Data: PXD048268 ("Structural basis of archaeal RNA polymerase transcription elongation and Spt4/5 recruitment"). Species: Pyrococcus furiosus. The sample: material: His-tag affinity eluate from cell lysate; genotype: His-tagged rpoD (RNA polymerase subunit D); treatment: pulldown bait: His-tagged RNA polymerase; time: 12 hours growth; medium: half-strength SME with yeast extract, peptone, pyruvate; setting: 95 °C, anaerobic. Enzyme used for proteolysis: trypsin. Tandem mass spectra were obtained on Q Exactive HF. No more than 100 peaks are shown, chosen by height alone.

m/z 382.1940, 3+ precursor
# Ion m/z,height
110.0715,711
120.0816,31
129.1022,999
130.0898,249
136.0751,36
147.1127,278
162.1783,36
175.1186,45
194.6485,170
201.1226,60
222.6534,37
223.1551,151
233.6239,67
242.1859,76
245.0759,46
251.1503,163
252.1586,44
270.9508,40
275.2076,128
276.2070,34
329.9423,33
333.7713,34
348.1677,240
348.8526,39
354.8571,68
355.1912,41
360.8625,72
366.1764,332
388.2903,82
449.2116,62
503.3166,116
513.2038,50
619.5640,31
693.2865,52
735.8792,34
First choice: HLDM(+15.99)EDLKK
Reliability: confident, 99%
Close rivals: n/a
Formula: C48H81N13O17S
Calculated mass: 1143.5594 Da
Error: +0.7 ppm
Matched intensity: 79%
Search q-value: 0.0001
Organism: Pyrococcus furiosus
Precursor neutral mass: 1143.560 Da
Annotated peaks: {"147.1127": "y1", "275.2076": "y2", "388.2903": "y3", "194.6485": "y3(2+)", "503.3166": "y4", "252.1586": "y4(2+)", "251.1503": "b2", "366.1764": "b3", "513.2038": "b4", "129.1022": "y1-18", "348.1677": "b3-18", "449.2116": "b4-64", "223.1551": "a2", "360.8625": "precursor-64(3+)", "242.1859": "int. LK", "245.0759": "int. ED", "110.0715": "Imm-H"}